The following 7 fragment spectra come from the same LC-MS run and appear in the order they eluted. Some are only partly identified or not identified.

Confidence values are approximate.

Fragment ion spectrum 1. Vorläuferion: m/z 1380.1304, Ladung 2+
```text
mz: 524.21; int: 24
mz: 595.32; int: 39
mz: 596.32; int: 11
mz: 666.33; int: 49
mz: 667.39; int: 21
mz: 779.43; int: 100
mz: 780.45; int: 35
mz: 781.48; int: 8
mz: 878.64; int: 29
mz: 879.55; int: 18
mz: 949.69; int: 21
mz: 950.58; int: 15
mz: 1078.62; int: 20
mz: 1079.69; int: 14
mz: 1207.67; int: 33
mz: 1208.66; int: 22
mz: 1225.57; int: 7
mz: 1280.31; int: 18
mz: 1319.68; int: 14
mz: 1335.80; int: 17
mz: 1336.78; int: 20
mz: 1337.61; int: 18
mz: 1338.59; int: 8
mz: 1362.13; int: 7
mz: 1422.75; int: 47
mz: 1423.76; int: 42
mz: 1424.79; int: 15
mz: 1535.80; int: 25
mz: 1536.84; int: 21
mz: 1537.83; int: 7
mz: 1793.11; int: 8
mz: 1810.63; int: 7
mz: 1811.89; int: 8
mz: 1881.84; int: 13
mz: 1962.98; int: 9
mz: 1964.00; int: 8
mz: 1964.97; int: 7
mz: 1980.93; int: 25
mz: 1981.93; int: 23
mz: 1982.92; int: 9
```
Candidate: none found

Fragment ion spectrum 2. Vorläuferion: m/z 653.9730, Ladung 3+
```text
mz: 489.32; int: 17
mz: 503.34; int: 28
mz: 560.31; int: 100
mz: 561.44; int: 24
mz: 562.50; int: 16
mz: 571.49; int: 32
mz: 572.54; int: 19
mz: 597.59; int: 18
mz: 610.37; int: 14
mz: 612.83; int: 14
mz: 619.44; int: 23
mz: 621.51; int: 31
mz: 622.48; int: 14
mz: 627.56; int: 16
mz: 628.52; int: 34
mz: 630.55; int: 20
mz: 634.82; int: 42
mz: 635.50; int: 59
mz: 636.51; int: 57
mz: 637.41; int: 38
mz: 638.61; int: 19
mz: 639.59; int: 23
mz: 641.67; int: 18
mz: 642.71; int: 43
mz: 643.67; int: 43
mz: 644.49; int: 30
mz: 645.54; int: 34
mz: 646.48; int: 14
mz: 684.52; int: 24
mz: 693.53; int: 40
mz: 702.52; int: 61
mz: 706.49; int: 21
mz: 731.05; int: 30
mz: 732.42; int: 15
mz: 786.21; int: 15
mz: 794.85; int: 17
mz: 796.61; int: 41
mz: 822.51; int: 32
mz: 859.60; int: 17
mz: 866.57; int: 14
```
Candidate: GDDSKATGPPSQNSN(deam)IGTGR 0.15 or GDDSKATGPPSQN(deam)SNIGTGR 0.10 or GDDSKATGPPSQ(deam)NSNIGTGR 0.05 or something else 0.70
The fragments leave the site open.
What each peak is (top candidate): b8 at 732.42, b12++ at 571.49, b13++ at 628.52, b16++ at 786.21, y5 or b5 at 503.34

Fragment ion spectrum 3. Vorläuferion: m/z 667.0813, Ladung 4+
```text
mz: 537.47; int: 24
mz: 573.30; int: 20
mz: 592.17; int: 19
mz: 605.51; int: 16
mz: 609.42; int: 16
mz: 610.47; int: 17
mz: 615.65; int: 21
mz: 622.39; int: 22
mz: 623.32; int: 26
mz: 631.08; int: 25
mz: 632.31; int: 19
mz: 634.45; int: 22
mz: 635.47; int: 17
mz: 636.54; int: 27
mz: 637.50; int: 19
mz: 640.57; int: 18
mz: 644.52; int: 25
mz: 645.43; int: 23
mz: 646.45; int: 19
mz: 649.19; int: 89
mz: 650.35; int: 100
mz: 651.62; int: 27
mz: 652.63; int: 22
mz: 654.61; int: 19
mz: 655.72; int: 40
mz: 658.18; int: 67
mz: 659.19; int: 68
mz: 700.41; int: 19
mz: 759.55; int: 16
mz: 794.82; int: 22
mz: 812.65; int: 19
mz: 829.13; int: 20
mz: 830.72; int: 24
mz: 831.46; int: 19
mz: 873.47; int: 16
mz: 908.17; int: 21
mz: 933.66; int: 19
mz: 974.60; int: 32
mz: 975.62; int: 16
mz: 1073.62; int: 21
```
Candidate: unassigned

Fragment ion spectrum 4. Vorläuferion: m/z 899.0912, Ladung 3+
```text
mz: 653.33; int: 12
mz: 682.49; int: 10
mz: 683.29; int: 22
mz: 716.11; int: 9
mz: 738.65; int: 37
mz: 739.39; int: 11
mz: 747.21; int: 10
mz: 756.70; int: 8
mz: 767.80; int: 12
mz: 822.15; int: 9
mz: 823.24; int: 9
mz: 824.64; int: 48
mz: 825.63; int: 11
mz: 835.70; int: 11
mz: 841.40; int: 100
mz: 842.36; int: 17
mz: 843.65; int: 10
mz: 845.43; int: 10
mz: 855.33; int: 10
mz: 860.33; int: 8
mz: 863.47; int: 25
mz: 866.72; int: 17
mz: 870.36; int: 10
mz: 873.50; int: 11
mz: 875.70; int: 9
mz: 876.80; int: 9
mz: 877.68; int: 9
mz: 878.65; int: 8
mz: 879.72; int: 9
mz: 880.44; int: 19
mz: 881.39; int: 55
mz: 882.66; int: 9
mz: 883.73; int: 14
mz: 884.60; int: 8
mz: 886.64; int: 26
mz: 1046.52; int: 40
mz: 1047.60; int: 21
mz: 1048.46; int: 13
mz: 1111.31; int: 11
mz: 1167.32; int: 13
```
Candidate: GSFSTLEIQRTEQGDSAMYLCASSL as its M+1 isotope 0.50 or something else 0.50
What each peak is: y16++ at 866.72, b13++ at 739.39, b14++ at 767.80

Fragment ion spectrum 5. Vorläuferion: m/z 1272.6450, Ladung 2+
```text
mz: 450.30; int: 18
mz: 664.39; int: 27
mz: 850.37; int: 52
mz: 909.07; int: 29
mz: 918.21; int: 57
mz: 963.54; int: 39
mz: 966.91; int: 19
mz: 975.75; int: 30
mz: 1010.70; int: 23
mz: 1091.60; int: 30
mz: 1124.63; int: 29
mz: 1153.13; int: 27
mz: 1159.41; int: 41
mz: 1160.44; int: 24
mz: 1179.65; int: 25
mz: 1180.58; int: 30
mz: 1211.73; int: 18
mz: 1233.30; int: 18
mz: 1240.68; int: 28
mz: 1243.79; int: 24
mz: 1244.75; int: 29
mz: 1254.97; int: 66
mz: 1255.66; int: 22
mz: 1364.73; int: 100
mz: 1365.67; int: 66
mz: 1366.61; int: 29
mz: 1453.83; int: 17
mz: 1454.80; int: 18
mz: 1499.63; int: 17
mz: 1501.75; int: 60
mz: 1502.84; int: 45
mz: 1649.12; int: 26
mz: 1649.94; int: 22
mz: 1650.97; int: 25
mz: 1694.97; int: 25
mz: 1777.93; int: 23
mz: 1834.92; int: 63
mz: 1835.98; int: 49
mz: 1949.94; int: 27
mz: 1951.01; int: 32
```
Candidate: LIALLAN(deam)GEFHSGEQLGETLGMSR 0.99
Molecular formula: C110H178N30O37S | Monoisotopic mass: 2543.2690 Da | Error: +2.5 ppm | From protein: Bifunctional ligase/repressor BirA (birA, P06709)
What each peak is: y4 at 450.30, y6 at 664.39, y8 at 850.37, y9 at 963.54, y10 at 1091.60, y13 at 1364.73, y14 at 1501.75, y16 at 1777.93, y17 at 1834.92, y17++ at 918.21, y18 at 1949.94, y18++ at 975.75, y22++ at 1159.41, b11 at 1180.58, b14 at 1453.83, b16 at 1694.97, y17-H2O++ at 909.07, y13 isotope at 1365.67, b14 isotope at 1454.80, y14 isotope at 1502.84, y17 isotope at 1835.98, y18 isotope at 1951.01

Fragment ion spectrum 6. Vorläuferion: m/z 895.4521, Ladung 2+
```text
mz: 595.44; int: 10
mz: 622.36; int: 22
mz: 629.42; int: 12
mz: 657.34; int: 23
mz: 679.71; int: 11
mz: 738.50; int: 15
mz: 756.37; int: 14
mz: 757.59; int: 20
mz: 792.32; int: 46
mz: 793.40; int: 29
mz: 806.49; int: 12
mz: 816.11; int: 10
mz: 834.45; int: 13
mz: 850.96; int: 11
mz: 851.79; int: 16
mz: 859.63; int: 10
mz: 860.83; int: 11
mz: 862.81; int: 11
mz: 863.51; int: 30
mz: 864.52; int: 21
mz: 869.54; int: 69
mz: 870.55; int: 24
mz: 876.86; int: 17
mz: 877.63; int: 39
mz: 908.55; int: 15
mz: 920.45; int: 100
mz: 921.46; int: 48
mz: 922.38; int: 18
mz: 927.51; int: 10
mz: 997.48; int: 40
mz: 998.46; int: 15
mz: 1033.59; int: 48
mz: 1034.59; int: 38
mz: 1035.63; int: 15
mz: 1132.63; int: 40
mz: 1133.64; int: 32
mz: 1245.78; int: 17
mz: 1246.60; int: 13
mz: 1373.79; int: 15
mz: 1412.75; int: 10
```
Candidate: TGDAAQIVIGAGINMAMR as its M+1 isotope 0.90
Molecular formula: C74H129N23O24S2 | Monoisotopic mass: 1787.9022 Da | From protein: Bifunctional ligase/repressor BirA (birA, P06709)
What each peak is: y5 at 622.36, y7 at 792.32, y8 at 863.51, y9 at 920.45, y10 at 1033.59, y11 at 1132.63, y12 at 1245.78, y13 at 1373.79, y16++ at 816.11, b7 at 657.34, b8 at 756.37, b9 at 869.54, b11 at 997.48, b15 at 1412.75, b8-H2O at 738.50, b10-H2O at 908.55, a7 at 629.42, y7 isotope at 793.40, y8 isotope at 864.52, b9 isotope at 870.55, y9 isotope at 921.46, b11 isotope at 998.46, y10 isotope at 1034.59, y11 isotope at 1133.64, y12 isotope at 1246.60

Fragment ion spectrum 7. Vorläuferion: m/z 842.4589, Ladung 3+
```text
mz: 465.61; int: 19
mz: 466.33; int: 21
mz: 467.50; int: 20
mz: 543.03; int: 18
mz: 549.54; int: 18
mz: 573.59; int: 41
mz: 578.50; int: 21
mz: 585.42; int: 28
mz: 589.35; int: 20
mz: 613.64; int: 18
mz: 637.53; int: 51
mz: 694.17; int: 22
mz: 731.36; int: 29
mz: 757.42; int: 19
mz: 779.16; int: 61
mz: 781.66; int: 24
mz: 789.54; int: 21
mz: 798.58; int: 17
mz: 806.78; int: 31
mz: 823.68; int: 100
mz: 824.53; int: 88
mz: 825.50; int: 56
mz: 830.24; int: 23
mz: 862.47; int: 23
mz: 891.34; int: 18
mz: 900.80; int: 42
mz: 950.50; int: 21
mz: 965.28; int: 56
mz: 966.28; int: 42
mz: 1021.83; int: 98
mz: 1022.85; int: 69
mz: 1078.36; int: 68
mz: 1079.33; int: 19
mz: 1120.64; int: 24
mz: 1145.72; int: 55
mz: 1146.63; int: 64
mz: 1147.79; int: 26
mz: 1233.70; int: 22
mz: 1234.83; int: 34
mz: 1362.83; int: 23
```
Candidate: QGALLLEQDGIIKPWMGGEISLR as its M+1 isotope 0.90
Molecular formula: C113H186N30O33S | Monoisotopic mass: 2523.3519 Da | From protein: Bifunctional ligase/repressor BirA (birA, P06709)
What each peak is: y7 at 731.36, y8 at 862.47, y10 at 1145.72, y10++ at 573.59, y11++ at 637.53, y12++ at 694.17, y14++ at 779.16, y16++ at 900.80, y17++ at 965.28, y18++ at 1021.83, y19++ at 1078.36, b5-NH3 at 466.33, b6-H2O at 578.50, b9-H2O at 950.50, b11-H2O at 1120.64, b12-H2O at 1233.70, b13-NH3 at 1362.83

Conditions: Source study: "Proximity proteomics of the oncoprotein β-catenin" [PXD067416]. Biological source: Homo sapiens. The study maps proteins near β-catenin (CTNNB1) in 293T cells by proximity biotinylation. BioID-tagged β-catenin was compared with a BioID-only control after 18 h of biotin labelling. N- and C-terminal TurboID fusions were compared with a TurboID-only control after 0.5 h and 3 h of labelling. Sample conditions: strain: HEK293T; material: cells, streptavidin pull-down of biotinylated proteins; treatment: biotin; dose: 50 µM biotin; time: 18 h biotin labelling; medium: DMEM with 10% fetal bovine serum. Proteins were digested with trypsin. MS/MS on LTQ Orbitrap Velos, fragmentation by CID. Fragment tolerance: 0.5 m/z.